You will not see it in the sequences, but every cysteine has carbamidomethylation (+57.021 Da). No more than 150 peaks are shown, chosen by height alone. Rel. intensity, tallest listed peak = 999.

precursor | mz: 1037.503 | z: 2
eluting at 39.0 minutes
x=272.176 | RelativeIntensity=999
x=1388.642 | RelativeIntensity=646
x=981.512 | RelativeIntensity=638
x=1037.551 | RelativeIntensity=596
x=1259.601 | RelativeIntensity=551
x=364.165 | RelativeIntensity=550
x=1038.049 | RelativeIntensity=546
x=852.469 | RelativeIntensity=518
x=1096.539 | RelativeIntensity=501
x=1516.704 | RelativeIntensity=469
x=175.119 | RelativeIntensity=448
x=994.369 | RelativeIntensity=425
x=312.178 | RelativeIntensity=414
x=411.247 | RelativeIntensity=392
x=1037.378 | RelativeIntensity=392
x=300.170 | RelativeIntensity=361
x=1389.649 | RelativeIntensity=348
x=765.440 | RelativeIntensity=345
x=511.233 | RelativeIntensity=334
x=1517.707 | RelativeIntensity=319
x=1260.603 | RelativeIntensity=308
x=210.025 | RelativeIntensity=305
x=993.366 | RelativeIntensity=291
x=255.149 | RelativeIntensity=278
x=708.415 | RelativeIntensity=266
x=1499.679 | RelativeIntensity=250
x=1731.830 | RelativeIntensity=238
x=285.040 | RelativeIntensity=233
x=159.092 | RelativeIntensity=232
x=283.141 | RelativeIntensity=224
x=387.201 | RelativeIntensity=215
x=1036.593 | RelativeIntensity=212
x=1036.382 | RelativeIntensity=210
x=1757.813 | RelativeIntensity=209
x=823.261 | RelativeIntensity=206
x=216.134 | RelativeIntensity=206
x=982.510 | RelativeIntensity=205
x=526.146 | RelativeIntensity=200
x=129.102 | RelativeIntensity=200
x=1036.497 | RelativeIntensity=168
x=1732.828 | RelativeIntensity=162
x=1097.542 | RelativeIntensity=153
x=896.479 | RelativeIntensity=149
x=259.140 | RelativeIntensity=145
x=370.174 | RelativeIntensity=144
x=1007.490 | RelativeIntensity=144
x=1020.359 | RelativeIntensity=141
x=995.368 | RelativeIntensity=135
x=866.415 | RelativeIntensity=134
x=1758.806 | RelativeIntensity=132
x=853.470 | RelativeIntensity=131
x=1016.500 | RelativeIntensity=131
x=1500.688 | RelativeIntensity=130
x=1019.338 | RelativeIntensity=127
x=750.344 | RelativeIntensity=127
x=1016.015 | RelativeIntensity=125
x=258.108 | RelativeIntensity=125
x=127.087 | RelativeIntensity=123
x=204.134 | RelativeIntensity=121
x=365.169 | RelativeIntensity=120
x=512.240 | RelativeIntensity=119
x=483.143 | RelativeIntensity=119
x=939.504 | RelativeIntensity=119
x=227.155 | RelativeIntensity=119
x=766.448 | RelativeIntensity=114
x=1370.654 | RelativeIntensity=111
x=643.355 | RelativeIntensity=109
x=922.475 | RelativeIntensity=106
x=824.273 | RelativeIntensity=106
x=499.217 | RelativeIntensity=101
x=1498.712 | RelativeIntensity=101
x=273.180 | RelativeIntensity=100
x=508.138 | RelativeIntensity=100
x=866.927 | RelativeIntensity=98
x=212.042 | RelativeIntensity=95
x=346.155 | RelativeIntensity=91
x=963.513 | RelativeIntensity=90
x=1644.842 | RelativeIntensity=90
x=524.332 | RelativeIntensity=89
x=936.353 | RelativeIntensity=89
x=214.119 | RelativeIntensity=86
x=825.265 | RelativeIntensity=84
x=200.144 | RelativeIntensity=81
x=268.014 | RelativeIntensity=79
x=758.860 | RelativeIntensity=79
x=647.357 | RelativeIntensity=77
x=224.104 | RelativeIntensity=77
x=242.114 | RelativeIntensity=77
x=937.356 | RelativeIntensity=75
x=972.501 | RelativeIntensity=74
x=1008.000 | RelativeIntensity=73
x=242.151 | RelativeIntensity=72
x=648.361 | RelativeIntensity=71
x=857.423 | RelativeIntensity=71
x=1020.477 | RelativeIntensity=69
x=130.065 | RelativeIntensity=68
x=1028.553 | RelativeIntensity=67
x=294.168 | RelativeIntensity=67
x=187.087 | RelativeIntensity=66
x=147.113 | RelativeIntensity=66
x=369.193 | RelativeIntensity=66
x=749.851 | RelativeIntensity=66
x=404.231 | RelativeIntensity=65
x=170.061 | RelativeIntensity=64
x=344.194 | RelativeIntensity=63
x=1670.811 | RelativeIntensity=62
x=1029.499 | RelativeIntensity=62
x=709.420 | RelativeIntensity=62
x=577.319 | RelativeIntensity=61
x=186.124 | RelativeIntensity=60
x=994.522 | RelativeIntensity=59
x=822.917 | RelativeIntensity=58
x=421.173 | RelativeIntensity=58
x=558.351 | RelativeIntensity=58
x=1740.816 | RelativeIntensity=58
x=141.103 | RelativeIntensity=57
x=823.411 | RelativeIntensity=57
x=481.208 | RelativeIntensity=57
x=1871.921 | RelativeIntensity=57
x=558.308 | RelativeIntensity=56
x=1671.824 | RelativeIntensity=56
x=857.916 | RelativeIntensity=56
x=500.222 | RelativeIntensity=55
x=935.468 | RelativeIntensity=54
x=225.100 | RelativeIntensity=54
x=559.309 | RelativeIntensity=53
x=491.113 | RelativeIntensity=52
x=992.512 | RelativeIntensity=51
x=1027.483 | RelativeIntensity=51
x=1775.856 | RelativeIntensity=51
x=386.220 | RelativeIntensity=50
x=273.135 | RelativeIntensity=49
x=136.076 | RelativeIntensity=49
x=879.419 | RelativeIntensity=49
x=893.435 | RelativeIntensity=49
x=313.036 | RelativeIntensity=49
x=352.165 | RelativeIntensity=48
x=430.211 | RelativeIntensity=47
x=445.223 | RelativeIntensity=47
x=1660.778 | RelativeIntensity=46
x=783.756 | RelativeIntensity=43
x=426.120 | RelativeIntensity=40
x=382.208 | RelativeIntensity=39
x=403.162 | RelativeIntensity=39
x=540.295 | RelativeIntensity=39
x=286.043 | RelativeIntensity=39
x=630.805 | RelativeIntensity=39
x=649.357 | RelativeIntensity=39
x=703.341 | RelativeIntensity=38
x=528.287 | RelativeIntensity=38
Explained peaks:
175.119 → y1
312.178 → y2
411.247 → y3
524.332 → y4
708.415 → y6
765.440 → y7
852.469 → y8
981.512 → y9
1096.539 → y10
1259.601 → y11
1388.642 → y12
1516.704 → y13
758.860 → y13^2
300.170 → b2
387.201 → b3
558.308 → b4
294.168 → y2-H2O
1499.679 → y13-NH3
749.851 → y13-H2O^2
750.344 → y13-NH3^2
1757.813 → y15-NH3
369.193 → b3-H2O
540.295 → b4-H2O
272.176 → a2
224.104 → int. SGP-H2O
242.114 → int. SGP
258.108 → int. QE
259.140 → int. SK(+43.01)
403.162 → int. QEY-H2O
421.173 → int. QEY
136.076 → immonium Y
159.092 → immonium W
273.180 → a2 isotope
709.420 → y6 isotope
766.448 → y7 isotope
853.470 → y8 isotope
982.510 → y9 isotope
1097.542 → y10 isotope
1260.603 → y11 isotope
1389.649 → y12 isotope
1500.688 → y13-NH3 isotope
1517.707 → y13 isotope
1758.806 → y15-NH3 isotope
Potential peptides:
1. WISK(+43.01)QEYDESGPSIVHR | moderate
2. (+43.01)-WISKQEYDESGPSIVHR | very weak

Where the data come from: The sample comes from Homo sapiens. Conditions of this sample: clinical group: histologically normal; time: adult; material: monocytes; extract: basic reversed-phase peptide fractionation; method: basic reversed-phase fractionation, LTQ Orbitrap Elite; fraction: 08. Dissociation method: HCD.